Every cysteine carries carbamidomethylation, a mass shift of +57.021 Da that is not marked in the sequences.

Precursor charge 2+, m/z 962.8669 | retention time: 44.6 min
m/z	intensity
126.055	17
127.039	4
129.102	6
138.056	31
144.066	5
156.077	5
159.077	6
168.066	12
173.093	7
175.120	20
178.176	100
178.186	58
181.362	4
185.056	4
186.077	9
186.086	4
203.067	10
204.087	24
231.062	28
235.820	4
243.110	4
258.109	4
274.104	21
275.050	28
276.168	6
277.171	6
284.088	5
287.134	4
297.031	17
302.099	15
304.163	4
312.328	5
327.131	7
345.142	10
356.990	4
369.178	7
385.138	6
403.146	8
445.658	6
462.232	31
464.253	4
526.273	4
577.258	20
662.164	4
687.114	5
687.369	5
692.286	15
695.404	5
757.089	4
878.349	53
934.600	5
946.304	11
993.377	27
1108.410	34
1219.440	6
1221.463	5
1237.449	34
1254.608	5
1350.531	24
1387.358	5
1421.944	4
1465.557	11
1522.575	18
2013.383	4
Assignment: DDATGDLEDDGEDDSAER (confidence 0.99)
Molecular formula: C72H109N21O41
Share of listed intensity explained: 48%
Cleavages seen: 14 of 17
Organism: Mus musculus
Observed mass: 1923.719 Da
Peak labels:
- int(TG), 159.077
- int(AT), 173.093
- y1, 175.120
- a2, 203.067
- b2, 231.062
- a3, 274.104
- b3-H2O, 284.088
- y2-NH3, 287.134
- b3, 302.099
- y2, 304.163
- int(DATG), 345.142
- b4-H2O, 385.138
- b4, 403.146
- y4, 462.232
- y5, 577.258
- y6, 692.286
- y8, 878.349
- y9, 993.377
- y10, 1108.410
- y11-H2O, 1219.440
- y11, 1237.449
- y12, 1350.531
- y13, 1465.557
- y14, 1522.575

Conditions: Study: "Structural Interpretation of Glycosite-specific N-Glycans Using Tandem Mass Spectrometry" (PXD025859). Experimental condition: organism: Mus musculus; material: brain; treatment: fucosidase. Proteolytic enzyme: trypsin. Which instrument and fragmentation? Orbitrap Fusion Lumos and HCD.